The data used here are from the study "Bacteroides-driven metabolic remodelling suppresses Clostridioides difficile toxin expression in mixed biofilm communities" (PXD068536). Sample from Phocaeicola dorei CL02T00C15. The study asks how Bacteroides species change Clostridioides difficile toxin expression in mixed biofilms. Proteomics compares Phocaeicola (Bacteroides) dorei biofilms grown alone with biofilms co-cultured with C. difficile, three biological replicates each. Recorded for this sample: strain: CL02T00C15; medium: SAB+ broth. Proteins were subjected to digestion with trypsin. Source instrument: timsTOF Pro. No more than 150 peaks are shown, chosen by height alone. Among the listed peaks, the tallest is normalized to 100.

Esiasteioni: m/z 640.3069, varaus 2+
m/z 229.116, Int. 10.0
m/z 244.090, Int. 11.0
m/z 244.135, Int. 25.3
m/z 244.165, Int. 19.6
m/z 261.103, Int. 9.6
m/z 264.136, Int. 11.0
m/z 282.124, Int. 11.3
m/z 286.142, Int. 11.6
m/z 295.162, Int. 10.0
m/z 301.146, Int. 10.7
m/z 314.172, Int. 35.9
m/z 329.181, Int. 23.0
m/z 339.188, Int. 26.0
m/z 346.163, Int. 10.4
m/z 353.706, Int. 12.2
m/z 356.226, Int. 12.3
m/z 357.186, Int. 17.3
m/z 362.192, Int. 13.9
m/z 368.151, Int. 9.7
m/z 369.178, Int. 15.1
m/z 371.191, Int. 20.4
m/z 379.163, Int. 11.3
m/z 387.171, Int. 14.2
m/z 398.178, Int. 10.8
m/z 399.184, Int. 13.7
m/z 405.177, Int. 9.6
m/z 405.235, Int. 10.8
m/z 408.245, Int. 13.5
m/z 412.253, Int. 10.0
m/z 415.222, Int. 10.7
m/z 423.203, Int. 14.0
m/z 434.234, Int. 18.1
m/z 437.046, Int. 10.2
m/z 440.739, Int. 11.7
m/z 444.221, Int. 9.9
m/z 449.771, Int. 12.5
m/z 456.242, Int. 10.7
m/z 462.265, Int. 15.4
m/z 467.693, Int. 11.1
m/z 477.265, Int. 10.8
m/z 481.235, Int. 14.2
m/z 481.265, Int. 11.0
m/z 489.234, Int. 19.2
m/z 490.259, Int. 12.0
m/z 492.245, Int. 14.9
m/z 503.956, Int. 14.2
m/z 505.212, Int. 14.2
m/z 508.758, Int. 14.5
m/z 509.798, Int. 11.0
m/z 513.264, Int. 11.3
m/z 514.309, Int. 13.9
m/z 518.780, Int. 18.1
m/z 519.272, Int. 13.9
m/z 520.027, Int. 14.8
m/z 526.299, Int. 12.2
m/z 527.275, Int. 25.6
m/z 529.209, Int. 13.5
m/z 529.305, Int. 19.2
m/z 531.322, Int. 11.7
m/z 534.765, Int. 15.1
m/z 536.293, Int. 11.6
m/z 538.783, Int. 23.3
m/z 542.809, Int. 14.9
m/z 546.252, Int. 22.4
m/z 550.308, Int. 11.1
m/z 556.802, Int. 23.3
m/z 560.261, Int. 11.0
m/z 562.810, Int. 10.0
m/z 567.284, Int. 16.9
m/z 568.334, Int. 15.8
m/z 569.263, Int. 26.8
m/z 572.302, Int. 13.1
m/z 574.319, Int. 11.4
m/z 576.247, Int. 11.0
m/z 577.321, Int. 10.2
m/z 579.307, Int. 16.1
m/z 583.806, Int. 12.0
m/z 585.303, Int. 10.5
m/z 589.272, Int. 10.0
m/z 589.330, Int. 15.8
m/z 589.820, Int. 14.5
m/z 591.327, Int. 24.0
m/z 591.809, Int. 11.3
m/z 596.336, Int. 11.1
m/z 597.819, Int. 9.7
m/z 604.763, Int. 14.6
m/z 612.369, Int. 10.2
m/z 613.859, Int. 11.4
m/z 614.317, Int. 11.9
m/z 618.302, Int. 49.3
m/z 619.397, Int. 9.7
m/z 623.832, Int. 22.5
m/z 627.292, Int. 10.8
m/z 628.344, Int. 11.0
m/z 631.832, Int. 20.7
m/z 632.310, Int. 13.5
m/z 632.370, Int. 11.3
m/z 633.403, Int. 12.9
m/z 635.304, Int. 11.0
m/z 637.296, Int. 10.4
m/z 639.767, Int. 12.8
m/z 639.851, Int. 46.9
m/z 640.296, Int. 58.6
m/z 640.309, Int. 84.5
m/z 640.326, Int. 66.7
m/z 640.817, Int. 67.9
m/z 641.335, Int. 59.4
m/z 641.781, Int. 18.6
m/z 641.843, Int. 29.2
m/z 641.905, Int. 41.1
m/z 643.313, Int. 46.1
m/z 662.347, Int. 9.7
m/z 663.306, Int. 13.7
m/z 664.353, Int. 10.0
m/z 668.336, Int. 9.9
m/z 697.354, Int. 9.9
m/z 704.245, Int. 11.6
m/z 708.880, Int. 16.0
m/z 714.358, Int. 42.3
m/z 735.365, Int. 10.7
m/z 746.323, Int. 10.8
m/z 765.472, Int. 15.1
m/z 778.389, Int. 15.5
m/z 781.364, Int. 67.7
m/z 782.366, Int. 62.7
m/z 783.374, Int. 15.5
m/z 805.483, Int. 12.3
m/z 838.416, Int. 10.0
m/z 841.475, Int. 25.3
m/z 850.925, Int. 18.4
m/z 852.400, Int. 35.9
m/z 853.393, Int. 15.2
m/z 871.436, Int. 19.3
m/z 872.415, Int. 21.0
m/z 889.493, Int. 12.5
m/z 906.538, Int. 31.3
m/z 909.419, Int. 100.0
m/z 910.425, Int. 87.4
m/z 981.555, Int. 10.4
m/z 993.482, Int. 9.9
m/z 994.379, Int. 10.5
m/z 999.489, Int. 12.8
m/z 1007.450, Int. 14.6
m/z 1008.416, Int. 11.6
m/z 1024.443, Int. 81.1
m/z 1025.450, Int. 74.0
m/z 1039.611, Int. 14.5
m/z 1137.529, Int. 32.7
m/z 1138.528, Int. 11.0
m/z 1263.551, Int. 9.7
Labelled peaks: [(244.090, "internal-DGA"), (371.191, "b_4+"), (481.235, "b_6-H2O+"), (560.261, "y_9-H2O++"), (569.263, "y_9++"), (618.302, "y_4+"), (640.309, "parent++"), (781.364, "y_5+"), (782.366, "y_5+ iso1"), (783.374, "y_5+ iso2"), (852.400, "y_6+"), (909.419, "y_7+"), (910.425, "y_7+ iso1"), (1024.443, "y_8+"), (1025.450, "y_8+ iso1"), (1137.529, "y_9+"), (1138.528, "y_9+ iso1")]
Peptide: AALDGAYEQWR (very strong, 99%)
Formula: C57H82N16O18
Calculated monoisotopic mass: 1278.5993 Da
Error: -0.0 ppm
Matched intensity: 26%
Bond coverage: 6 of 10
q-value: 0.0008
Observed mass: 1278.599 Da
Order not fixed by the main ion series: E8-R11